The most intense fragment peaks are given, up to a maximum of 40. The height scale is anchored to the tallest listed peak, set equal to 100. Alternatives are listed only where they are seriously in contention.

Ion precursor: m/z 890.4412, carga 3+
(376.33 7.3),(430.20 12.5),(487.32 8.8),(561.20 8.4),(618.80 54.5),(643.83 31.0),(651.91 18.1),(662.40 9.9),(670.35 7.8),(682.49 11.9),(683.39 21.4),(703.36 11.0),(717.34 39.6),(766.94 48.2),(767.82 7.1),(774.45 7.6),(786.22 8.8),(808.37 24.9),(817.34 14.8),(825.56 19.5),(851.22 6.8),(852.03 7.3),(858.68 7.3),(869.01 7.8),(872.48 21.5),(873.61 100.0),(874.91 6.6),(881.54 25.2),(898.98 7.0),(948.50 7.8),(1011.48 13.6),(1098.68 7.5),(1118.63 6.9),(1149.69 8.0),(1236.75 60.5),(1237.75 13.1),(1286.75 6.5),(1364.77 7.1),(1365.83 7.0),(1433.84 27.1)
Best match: [TMT6plex]-TPAFQVPQMGM[Oxidation]PQGEYGNDK[TMT6plex] (prob. 65%); [TMT6plex]-TPAFQVPQM[Oxidation]GMPQGEYGNDK[TMT6plex] (prob. 25%)
The site of the modification is ambiguous.
Precursor neutral mass: 2668.302 Da
Interpreted peaks (best match):
376.33  y1
618.80  y9++
643.83  b10++
662.40  y4
683.39  y10-H2O++
717.34  b11++
774.45  b5
786.22  y12++
825.56  y5
858.68  b14++
873.61  b6
898.98  y14++
948.50  y15++
1011.48  y7
1098.68  b8
1236.75  y9
1237.75  y9 13C
1286.75  b10
1433.84  b11

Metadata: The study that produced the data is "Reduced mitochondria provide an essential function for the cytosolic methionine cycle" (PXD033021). Origin (species): Paratrimastix pyriformis. Digestion was done with trypsin. Tandem mass spectra were obtained on Orbitrap Fusion by means of CID fragmentation. The fragment scans are low resolution (about ±0.5 m/z).